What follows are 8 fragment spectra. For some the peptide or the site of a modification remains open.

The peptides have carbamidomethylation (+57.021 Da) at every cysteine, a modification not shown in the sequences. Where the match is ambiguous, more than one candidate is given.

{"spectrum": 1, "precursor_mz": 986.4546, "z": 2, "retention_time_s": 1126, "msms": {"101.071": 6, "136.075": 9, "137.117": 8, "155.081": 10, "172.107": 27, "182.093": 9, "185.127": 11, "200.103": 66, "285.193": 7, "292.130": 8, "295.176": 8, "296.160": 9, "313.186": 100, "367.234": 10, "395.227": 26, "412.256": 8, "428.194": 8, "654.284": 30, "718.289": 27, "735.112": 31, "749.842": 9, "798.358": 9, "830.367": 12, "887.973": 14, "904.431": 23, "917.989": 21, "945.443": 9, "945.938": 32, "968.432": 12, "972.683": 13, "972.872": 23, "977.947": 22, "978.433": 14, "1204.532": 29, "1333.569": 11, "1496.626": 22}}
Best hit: QAIVYEGQDK[Label:13C(6)15N(2)]NPEM[Oxidation]CR[Label:13C(6)15N(4)] [high, 90%]
Share of listed intensity explained: 53% | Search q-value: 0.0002
Peak annotations: a1 = 101.071, imm. Y = 136.075, a2 = 172.107, b2-H2O = 182.093, y1 = 185.127, b2 = 200.103, a3 = 285.193, b3-H2O = 295.176, b3-NH3 = 296.160, b3 = 313.186, b4-NH3 = 395.227, b4 = 412.256, y3-CH4SO = 428.194, y5 = 718.289, y13++ = 830.367, y7 = 968.432, precursor-NH3++ = 977.947

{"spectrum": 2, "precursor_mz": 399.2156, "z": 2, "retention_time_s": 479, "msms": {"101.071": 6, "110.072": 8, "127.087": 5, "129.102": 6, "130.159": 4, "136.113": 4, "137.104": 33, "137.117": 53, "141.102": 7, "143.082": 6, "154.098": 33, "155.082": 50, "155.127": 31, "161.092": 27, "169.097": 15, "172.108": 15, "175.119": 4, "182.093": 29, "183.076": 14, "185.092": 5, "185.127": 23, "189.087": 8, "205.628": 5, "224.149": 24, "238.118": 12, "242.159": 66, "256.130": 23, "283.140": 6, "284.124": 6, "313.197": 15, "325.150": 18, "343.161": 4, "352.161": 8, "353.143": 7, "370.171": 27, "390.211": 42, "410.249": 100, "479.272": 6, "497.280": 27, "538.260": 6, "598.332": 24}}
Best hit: QATSPASK[Label:13C(6)15N(2)] [very high, 99%]
Share of listed intensity explained: 74% | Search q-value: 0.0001 | Source protein: Nucleolar transcription factor 1 (UBTF, P17480) | Location: 386-393
Peak annotations: a1 = 101.071, y1-H2O = 137.117, internal PA-CO = 141.102, y1 = 155.127, internal TS-CO = 161.092, internal PA = 169.097, a2 = 172.108, b2-H2O = 182.093, b2-NH3 = 183.076, internal SP = 185.092, internal TS = 189.087, y4++ = 205.628, y2-H2O = 224.149, internal SPA-H2O = 238.118, y2 = 242.159, internal SPA = 256.130, b3-H2O = 283.140, b3-NH3 = 284.124, y3 = 313.197, internal SPAS = 343.161, b4-H2O = 370.171, precursor-H2O++ = 390.211, y4 = 410.249, y5-H2O = 479.272, y5 = 497.280, b6-H2O = 538.260, y6 = 598.332

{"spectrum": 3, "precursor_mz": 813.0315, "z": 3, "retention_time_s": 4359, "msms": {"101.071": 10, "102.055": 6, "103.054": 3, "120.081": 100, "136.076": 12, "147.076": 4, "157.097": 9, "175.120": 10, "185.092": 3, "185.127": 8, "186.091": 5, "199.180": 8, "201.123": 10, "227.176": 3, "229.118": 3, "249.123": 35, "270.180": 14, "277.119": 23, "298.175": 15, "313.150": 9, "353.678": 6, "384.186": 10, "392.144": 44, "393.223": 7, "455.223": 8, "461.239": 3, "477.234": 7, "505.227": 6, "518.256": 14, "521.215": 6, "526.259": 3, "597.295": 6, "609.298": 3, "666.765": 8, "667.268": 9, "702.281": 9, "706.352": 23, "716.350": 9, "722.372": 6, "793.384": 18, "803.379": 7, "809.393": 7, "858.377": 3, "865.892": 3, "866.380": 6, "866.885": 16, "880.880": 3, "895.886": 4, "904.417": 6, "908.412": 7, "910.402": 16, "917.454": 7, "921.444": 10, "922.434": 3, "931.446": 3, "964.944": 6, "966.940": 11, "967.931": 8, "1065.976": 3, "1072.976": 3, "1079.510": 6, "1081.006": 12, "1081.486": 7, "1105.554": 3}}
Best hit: FEDLLSPAEYEALQSPSEAFR, carrying a calcium ion in place of two protons (+37.947 Da) at an undetermined site [high, 90%]
Source protein: DNA-directed RNA polymerase I subunit RPA49 (POLR1E, Q9GZS1) | Location: 216-236
Peak annotations: imm. Q = 101.071, imm. E = 102.055, imm. F = 120.081, imm. Y = 136.076, internal SP-CO = 157.097, y1 = 175.120, internal SP = 185.092, internal AL = 185.127, internal LL-CO = 199.180, internal LS = 201.123, internal LL = 227.176, internal DL = 229.118, a2 = 249.123, b2 = 277.119, internal LSP = 298.175, internal QSP = 313.150, y6++ = 353.678, b3 = 392.144, y3 = 393.223, a4 = 477.234, b4 = 505.227, y5 = 609.298, y6 = 706.352, y7 = 793.384, y15-NH3++ = 858.377, y15++ = 866.885, y8-NH3 = 904.417, y16++ = 910.402, y8 = 921.444, y17++ = 966.940, y19++ = 1081.006, y10 = 1105.554

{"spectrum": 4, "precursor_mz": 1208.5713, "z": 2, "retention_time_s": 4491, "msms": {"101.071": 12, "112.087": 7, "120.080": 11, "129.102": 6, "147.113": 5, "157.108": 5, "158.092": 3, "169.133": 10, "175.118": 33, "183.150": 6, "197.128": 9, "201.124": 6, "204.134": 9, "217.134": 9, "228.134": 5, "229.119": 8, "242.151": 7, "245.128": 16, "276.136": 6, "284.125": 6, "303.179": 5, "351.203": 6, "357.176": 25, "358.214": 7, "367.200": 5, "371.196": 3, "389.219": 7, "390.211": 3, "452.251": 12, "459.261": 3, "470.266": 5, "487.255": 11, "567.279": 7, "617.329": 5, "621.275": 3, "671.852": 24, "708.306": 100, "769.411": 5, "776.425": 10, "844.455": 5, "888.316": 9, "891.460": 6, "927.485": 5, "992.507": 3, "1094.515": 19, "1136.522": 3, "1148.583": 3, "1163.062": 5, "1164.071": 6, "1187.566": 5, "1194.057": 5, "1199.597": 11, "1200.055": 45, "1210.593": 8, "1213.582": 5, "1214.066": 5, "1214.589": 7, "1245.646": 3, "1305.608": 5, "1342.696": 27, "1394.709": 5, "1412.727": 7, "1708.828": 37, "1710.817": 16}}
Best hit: no reliable match

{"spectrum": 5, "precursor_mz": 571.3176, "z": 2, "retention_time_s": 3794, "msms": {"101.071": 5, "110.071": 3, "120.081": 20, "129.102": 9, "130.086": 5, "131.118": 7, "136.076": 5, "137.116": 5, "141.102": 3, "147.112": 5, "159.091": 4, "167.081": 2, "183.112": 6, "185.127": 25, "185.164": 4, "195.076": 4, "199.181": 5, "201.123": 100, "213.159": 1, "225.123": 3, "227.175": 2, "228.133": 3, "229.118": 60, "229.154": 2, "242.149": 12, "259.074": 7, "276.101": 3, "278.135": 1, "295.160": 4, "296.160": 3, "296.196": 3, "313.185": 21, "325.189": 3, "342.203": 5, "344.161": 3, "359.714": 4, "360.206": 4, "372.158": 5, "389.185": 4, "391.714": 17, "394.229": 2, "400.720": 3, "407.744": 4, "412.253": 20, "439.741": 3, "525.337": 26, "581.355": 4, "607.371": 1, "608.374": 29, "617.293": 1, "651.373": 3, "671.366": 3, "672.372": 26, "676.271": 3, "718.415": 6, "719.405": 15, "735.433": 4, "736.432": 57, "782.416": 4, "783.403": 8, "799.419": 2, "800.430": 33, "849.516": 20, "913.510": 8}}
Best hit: DLIQM[Oxidation]LVQR[Label:13C(6)15N(4)] [very high, 99%]
Share of listed intensity explained: 72% | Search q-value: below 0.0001 | Source protein: DNA topoisomerase 2-beta (TOP2B, Q02880) | Location: 1093-1101
Peak annotations: imm. Q = 101.071, y1 = 185.127, internal LV-CO = 185.164, internal LI-CO = 199.181, a2 = 201.123, internal LV = 213.159, internal LI = 227.175, internal VQ = 228.133, b2 = 229.118, internal IQ = 242.149, internal QM[Oxidation] = 276.101, y2-NH3 = 296.160, y2 = 313.185, b3 = 342.203, internal IQM[Oxidation] = 389.185, y6++ = 400.720, y3 = 412.253, y4 = 525.337, y5-CH4SO = 608.374, b5 = 617.293, y5 = 672.372, y6-CH4SO = 736.432, y6-NH3 = 783.403, y6 = 800.430, y7-CH4SO = 849.516, y7 = 913.510

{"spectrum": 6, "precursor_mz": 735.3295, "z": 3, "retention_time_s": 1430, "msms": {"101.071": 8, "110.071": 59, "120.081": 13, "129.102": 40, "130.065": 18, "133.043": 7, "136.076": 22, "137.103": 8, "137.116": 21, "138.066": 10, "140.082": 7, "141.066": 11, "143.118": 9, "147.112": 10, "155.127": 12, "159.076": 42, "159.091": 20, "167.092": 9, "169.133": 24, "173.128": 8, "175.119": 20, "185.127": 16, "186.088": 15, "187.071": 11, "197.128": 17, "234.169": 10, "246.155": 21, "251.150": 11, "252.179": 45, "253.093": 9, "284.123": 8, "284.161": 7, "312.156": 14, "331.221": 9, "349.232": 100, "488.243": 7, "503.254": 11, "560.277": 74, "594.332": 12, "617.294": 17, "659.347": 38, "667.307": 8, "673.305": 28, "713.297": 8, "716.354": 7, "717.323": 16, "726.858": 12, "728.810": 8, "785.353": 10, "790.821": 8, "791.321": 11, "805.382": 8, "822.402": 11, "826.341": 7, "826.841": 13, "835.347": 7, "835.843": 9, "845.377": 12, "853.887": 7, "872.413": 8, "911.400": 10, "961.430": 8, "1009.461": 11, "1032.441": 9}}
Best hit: DAPVDHLGTEHCYDSSAPPK[Label:13C(6)15N(2)] [very high, 99%]
Share of listed intensity explained: 47% | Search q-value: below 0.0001 | Source protein: Endonuclease III-like protein 1 (NTHL1, P78549) | Location: 99-118
Peak annotations: imm. H = 110.071, imm. C(cam) = 133.043, imm. Y = 136.076, y1-H2O = 137.116, y1 = 155.127, a2 = 159.076, y3++ = 175.119, b2 = 187.071, y2-H2O = 234.169, y2 = 252.179, b3 = 284.123, internal PVD = 312.156, y3-H2O = 331.221, y3 = 349.232, y6 = 594.332, y18+++ = 673.305, y13++ = 728.810, y14++ = 785.353, b8 = 805.382, y15-NH3++ = 845.377, y15++ = 853.887, y8 = 872.413, y16++ = 911.400, y18++ = 1009.461, y9 = 1032.441

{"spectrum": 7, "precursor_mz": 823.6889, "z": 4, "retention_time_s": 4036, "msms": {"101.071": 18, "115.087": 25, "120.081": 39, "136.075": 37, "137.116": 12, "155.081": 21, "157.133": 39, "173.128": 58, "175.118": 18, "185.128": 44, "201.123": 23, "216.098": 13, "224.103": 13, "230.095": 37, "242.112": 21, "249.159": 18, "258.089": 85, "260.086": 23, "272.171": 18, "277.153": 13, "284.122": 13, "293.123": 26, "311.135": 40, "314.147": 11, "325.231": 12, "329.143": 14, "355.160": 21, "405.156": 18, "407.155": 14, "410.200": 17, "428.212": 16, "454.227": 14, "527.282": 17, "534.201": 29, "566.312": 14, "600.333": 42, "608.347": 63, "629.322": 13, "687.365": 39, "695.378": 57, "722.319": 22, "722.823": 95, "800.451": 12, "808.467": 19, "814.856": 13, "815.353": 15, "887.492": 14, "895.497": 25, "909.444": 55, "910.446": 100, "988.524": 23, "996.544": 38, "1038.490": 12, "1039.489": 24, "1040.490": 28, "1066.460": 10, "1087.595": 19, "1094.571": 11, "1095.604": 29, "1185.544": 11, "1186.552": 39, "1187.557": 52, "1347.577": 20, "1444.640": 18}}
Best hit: IAPTK[Label:13C(6)15N(2)]NEQQLFYISQPGSSVVTSLSPGEAVK[Label:13C(6)15N(2)] [high, 90%]
Share of listed intensity explained: 33% | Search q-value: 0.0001 | Source protein: Double-strand break repair protein MRE11 (MRE11, P49959) | Location: 251-281
Peak annotations: imm. Q = 101.071, imm. F = 120.081, imm. Y = 136.075, y1-H2O = 137.116, a2 = 157.133, b2 = 185.128, internal PGS-H2O = 224.103, internal PGS = 242.112, internal PGE = 284.122, y3 = 325.231, internal PGSS = 329.143, internal PGEA = 355.160, internal PGSSV = 428.212, internal PGEAV = 454.227, internal PGSSVV = 527.282, b10++ = 566.312, y6 = 608.347, y7 = 695.378, y8 = 808.467, y9 = 895.497, y10 = 996.544, y11 = 1095.604

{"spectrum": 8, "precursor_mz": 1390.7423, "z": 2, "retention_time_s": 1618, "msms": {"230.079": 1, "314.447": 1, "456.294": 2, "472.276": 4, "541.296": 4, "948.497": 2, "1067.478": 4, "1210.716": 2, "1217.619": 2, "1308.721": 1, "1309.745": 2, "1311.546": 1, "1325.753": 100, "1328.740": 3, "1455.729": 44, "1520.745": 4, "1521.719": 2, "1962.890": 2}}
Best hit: unknown

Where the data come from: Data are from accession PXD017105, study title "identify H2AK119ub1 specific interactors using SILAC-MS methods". Source species: Homo sapiens. The study seeks nuclear proteins that bind specifically to nucleosomes carrying H2A lysine 119 monoubiquitination. Immobilised unmodified H2A or H2AK119ub1 mononucleosomes were incubated with SILAC light or heavy 293T nuclear extracts, and the pull-downs were combined and analysed in forward and label-swapped reverse experiments, each in duplicate. Sample conditions: strain: HEK293T; material: nuclear extract pull-down; extract: mononucleosome pull-down, in-gel digest; bait: H2AK119ub1 mononucleosome and unmodified H2A mononucleosome mixed. The digestion used trypsin. Spectra were recorded on Q Exactive using HCD fragmentation.